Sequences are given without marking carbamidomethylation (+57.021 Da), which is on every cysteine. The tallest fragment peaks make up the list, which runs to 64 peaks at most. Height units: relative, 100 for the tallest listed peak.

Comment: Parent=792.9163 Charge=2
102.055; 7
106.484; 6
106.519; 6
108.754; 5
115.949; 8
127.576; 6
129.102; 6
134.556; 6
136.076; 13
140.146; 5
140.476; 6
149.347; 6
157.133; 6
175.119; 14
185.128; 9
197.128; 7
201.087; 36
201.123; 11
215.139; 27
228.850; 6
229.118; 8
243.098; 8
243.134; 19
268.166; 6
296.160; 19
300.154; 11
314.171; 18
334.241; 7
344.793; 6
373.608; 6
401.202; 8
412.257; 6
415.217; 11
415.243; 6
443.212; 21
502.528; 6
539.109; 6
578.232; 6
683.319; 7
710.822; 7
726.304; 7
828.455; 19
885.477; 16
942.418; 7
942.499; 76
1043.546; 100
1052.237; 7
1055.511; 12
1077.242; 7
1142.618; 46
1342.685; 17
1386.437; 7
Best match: EIAEVTGGPVNETLR
Estimated confidence: 99%
Modifications: none
Molecular formula: C67H113N19O25
Monoisotopic mass: 1583.8155 Da
Mass error: +1.6 ppm
Matched intensity: 71%
Backbone bonds with an ion: 8 of 14
Stretches of unproven order: E1-I2, P9-L14
Peak identities: 1043.546 (y10) | 942.499 (y9) | 1142.618 (y11) | 201.087 (AE internal) | 215.139 (a2) | 443.212 (b4) | 296.160 (b3-H2O) | 828.455 (y7) | 243.134 (b2) | 314.171 (b3) | 1342.685 (y13) | 885.477 (y8) | 175.119 (y1) | 415.217 (a4) | 201.123 (VT internal) | 300.154 (AEV internal) | 185.128 (IA internal) | 401.202 (AEVT internal) | 229.118 (EV internal) | 102.055 (a1) | 197.128 (PV internal) | 157.133 (IA-CO internal)

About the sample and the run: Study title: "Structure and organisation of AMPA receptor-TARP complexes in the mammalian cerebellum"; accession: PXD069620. The origin of the sample is Sus scrofa domesticus. Recorded for this sample: material: cerebellar synaptosome AMPA receptor complexes; treatment: GluA4 nanobody (Nb74) pull-down. Protease: trypsin. Data were collected with HCD fragmentation on Q Exactive Plus.